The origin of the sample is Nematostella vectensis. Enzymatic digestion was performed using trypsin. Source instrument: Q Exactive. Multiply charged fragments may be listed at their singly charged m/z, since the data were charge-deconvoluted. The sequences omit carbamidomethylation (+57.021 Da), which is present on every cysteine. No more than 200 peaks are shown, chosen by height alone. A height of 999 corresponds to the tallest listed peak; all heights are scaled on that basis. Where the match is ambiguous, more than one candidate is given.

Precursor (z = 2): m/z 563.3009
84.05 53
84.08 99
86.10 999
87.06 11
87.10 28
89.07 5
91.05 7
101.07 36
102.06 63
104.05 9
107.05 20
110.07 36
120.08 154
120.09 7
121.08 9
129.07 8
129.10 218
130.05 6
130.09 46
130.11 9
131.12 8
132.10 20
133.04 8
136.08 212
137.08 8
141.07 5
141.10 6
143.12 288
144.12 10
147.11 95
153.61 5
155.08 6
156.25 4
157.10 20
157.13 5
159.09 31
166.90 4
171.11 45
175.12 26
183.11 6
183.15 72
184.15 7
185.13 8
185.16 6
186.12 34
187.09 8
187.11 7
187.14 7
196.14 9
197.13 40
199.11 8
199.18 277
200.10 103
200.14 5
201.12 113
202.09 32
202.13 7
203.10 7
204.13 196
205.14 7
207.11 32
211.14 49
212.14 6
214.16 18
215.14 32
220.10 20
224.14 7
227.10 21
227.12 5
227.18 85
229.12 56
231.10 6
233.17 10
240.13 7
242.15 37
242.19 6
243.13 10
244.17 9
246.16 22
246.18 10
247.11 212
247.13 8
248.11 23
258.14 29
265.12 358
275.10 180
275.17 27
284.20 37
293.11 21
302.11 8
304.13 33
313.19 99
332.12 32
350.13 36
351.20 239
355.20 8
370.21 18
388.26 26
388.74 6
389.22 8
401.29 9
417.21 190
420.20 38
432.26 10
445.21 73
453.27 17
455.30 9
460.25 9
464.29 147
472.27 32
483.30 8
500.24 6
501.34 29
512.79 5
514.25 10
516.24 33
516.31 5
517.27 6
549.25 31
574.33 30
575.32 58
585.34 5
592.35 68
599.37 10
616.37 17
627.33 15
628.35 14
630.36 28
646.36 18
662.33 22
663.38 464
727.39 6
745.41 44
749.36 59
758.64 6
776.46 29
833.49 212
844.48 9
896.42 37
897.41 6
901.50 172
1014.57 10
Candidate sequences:
1. EYGIAQLFGK (confidence 99%)
PTMs: none
Precursor mass error: +0.6 ppm
Explained intensity: 66%
Protein: Uncharacterized protein (NEMVEDRAFT_v1g237598, A7SYK6)
Location: 443-452
Taxon: Nematostella vectensis
Precursor neutral mass: 1124.587 Da
Labelled peaks:
y1: 147.11
y2: 204.13
y3: 351.20
y4: 464.29
y5: 592.35
y6: 663.38
y7: 776.46
y7++: 388.74
y8: 833.49
b2: 293.11
b3: 350.13
y1-H2O: 129.10
y1-NH3: 130.09
y2-H2O: 186.12
y2-NH3: 187.11
y5-NH3: 575.32
y6-NH3: 646.36
b2-H2O: 275.10
b3-H2O: 332.12
b4-H2O: 445.21
b5-H2O: 516.24
a1: 102.06
a2: 265.12
GI-CO internal: 143.12
IA-CO internal: 157.13
GI internal: 171.11
IA internal: 185.13
AQ internal: 200.10
QL-CO internal: 214.16
QL internal: 242.15
IAQ internal: 313.19
GIAQ internal: 370.21
AQLF internal: 460.25
imm E-H2O: 84.05
imm K-NH3: 84.08
imm L/I: 86.10
imm Q: 101.07
imm F: 120.08
imm Y: 136.08
imm L/I iso1: 87.10
imm F iso1: 121.08
y1-H2O iso1: 130.11
imm Y iso1: 137.08
GI-CO internal iso1: 144.12
y2 iso1: 205.14